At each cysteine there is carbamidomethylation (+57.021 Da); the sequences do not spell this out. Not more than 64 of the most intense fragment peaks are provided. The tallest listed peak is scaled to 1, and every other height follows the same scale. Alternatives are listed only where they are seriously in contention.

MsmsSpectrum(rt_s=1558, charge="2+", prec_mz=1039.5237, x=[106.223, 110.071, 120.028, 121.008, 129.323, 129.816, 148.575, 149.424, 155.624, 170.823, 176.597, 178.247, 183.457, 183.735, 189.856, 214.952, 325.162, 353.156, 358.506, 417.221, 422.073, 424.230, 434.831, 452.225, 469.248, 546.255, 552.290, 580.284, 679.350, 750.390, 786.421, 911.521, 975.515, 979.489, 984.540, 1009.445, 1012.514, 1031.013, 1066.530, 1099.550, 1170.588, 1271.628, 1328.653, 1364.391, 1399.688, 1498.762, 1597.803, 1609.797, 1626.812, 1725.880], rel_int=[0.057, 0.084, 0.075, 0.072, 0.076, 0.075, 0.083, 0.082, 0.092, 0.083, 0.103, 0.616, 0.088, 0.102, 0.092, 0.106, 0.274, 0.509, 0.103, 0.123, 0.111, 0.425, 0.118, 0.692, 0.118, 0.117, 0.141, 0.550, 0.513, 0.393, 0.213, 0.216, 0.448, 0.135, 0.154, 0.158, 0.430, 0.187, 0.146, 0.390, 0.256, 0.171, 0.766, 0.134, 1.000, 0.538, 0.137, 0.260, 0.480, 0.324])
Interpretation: AGSHVQVAGTASPEGGAALNQR (prob. 75%)
Interpreted peaks: 1399.688: y15; 1328.653: y14; 452.225: b5; 580.284: b6; 1498.762: y16; 679.350: b7; 353.156: b4; 1626.812: y17; 1012.514: y10; 424.230: a5; 750.390: b8; 1099.550: y11; 1725.880: y18; 325.162: a4; 1609.797: y17-17; 1170.588: y12; 786.421: y8; 1031.013: precursor-17^2+; 1271.628: y13; 1066.530: b12; 552.290: a6; 979.489: b11; 417.221: y3; 110.071: Imm-H

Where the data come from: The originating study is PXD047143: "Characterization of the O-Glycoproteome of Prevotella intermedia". Taxon: Prevotella intermedia ATCC 25611 = DSM 20706. Sample details: strain: ATCC 25611. Peptides were generated by digestion with trypsin. Instrument | Orbitrap Fusion Lumos.